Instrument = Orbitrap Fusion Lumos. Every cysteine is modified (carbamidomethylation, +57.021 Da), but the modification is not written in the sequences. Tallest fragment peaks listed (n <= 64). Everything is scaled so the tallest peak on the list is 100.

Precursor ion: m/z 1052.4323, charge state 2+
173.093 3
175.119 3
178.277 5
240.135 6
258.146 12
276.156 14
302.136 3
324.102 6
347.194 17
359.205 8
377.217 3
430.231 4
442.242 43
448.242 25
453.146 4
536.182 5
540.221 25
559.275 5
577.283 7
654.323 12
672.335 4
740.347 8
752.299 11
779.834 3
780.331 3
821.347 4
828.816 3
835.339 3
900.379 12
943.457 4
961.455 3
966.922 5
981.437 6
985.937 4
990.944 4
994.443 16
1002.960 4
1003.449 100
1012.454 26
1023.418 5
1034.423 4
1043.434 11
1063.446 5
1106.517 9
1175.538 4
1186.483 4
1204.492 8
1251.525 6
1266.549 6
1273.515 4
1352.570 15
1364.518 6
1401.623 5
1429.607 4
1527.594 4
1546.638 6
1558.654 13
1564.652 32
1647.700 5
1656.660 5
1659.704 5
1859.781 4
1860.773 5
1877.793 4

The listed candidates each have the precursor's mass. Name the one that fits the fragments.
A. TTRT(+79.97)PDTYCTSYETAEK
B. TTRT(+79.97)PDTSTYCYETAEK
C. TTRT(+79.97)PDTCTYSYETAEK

B, i.e. TTRT(+79.97)PDTSTYCYETAEK.

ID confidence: very high
Assigned peaks:
1003.449,prec-98^2
442.242,b4-98
1564.652,y13
448.242,y4
540.221,b4
347.194,y3
1352.570,y11
276.156,y2
1558.654,b13-98
258.146,y2-18
900.379,y7
654.323,b6-98
1043.434,prec-18^2
752.299,b6
1106.517,b10-98
740.347,y6
1204.492,b10
359.205,b3
577.283,y5
1546.638,y13-18
324.102,YC internal
1251.525,y10
1266.549,b11-98
1364.518,b11
1860.773,b16-98 isotope
1023.418,b9-18
1063.446,y8
1659.704,b14-98
1647.700,y14-98
559.275,y5-18
453.146,CYE internal
1429.607,b12-98
1527.594,b12
430.231,y4-18
1859.781,b16-98
943.457,b9-98
1186.483,b10-18
173.093,TA internal
828.816,b13^2
835.339,b7-18
780.331,b13-98^2 isotope
302.136,ETA internal
779.834,b13-98^2